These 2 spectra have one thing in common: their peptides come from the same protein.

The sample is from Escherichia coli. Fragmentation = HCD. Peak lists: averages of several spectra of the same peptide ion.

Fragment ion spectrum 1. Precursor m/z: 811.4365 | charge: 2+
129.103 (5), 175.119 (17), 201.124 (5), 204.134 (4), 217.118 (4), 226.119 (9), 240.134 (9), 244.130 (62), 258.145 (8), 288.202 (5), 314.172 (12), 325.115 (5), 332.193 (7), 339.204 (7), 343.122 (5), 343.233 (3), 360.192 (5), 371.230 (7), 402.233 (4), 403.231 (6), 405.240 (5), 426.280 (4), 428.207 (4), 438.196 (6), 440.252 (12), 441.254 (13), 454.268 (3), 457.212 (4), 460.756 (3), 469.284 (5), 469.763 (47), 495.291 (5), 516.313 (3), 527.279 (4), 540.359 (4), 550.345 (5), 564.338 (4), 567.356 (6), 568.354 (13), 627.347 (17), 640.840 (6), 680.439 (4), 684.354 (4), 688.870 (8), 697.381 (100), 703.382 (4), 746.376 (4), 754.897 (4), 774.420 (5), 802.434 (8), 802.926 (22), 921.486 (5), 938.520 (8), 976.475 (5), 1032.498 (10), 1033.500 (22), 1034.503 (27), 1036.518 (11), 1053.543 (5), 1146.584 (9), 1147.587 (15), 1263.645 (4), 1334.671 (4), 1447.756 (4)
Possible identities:
1. LDINIDEEVHRLR (confidence 99%)
Peak identities: 175.12 [y1], 201.12 [a2], 288.20 [y2], 405.24 [y6²⁺], 460.76 [y7-H2O²⁺], 469.76 [y7²⁺], 527.28 [y8²⁺], 564.34 [y4-NH3], 640.84 [y10²⁺], 680.44 [y5], 684.35 [b6], 688.87 [y11-NH3²⁺], 697.38 [y11²⁺], 746.38 [y12-NH3²⁺], 754.90 [y12²⁺], 802.43 [precursor-H2O²⁺], 802.93 [precursor-NH3²⁺], 921.49 [y7-NH3], 938.52 [y7], 1036.52 [y8-NH3], 1053.54 [y8], 1263.65 [y10-NH3], 1334.67 [b11], 1447.76 [b12]

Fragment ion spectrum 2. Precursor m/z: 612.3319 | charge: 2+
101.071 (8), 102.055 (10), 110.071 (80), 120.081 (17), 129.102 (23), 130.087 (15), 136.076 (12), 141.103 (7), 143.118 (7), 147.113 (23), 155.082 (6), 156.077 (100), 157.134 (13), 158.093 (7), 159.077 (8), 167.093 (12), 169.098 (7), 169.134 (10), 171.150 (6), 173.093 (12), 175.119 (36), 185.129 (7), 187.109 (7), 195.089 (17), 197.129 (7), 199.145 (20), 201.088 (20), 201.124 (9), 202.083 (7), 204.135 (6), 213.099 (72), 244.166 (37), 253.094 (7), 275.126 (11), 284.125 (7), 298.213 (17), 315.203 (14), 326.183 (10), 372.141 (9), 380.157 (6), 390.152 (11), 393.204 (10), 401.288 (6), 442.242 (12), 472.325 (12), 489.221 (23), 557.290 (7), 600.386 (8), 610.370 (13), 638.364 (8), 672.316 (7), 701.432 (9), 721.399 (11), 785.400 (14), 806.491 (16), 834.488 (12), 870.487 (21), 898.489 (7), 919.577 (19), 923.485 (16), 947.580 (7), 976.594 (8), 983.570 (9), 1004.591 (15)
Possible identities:
1. LDGRPVM(+15.99)IIGH (confidence 99%)
Peak identities: 110.07 [immonium H], 156.08 [y1], 195.09 [y2-H2O], 201.12 [a2], 213.10 [y2], 326.18 [y3], 393.20 [b7²⁺], 442.24 [b4], 610.37 [a6], 638.36 [b6], 721.40 [b7-CH4SO], 785.40 [b7], 834.49 [b8-CH4SO], 870.49 [a8], 898.49 [b8], 947.58 [b9-CH4SO], 1004.59 [b10-CH4SO]

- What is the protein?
  Acetyl-coenzyme A carboxylase carboxyl transferase subunit alpha (accA, P0ABD5).

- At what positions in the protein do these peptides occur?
  LDINIDEEVHRLR (32-44), LDGRPVMIIGH (108-118).

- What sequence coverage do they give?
  24/319 residues (8%).